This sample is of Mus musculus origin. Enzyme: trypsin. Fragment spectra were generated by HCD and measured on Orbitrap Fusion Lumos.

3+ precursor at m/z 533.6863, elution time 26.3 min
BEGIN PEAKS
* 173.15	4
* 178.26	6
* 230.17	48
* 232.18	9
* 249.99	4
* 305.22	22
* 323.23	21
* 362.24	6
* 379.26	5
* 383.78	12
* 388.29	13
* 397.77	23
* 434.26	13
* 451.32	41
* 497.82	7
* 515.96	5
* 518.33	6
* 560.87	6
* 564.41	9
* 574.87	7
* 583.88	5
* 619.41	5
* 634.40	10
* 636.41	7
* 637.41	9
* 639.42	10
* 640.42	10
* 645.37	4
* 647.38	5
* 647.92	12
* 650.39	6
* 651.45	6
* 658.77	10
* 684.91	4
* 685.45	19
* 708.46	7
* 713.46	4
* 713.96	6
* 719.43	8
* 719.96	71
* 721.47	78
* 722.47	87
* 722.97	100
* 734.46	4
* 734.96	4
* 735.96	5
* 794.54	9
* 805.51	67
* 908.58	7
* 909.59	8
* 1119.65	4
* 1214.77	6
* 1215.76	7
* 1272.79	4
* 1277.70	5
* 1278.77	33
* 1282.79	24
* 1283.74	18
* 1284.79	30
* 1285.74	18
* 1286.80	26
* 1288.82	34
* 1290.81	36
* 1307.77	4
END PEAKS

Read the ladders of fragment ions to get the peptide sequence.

Precursor neutral mass is 1598.037 Da (m/z 533.6863, charge state 3+).

y ions, from the C-terminus, starting at water plus a proton (19.018):
y1 451.32: +432.30 = K(+304.21)
y2 564.41: +113.09 = L/I
y3 651.45: +87.04 = S
y4 708.46: +57.01 = G
y5 805.51: +97.05 = P
Remainder from the last y ion to MH+: 793.53 = a gap consistent with G + K(+304.21), after taking off the terminal +304.21

The b series is read from the N-terminus and starts from a proton (1.007):
b1 362.24: +361.23 = G with the terminal +304.21
b2 794.54: +432.30 = K(+304.21)

The match is [TMTpro]-GK[TMTpro]PGSIK[TMTpro] (calculated mass 1598.034 Da). Telling L from I takes more than these masses.

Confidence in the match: very high, 99%
Fragment assignments:
305.22 tag ion
362.24 b1
397.77 b2++
451.32 y1
518.33 b5++
564.41 y2
574.87 b6++
619.41 y6++
634.40 y3-NH3
651.45 y3
708.46 y4
794.54 b2
805.51 y5